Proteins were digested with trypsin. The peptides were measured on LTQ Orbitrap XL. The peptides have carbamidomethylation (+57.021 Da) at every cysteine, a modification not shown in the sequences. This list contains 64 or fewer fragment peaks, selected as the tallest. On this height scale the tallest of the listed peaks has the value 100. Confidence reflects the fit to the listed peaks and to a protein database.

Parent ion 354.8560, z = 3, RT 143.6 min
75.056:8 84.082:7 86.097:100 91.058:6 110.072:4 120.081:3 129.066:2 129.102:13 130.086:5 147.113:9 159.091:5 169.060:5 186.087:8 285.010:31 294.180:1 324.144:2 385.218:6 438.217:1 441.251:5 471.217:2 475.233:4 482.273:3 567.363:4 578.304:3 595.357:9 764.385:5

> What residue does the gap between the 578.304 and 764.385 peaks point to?
The peaks are 186.081 apart, matching tryptophan (W) with residue mass 186.079.

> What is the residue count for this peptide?
It has 8 residues.

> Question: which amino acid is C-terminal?
That is lysine (K).

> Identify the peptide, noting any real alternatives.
{"IGQWHFFK": "99%"}

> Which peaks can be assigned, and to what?
m/z 147.113: y1
m/z 294.180: y2
m/z 441.251: y3
m/z 578.304: y4
m/z 764.385: y5
m/z 475.233: y7^2+
m/z 129.102: y1-H2O
m/z 130.086: y1-NH3
m/z 438.217: y6-NH3^2+
m/z 186.087: int(GQ)
m/z 324.144: int(WH)
m/z 84.082: imm. K-NH3
m/z 86.097: imm. L/I
m/z 110.072: imm. H
m/z 120.081: imm. F
m/z 159.091: imm. W

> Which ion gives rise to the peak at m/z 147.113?
Peak at m/z 147.113, assigned y1: the last residue (K), charge 1+.

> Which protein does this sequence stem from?
Transcriptional regulator, ArsR family (PP_0921, Q88PC9), residues 76 to 83.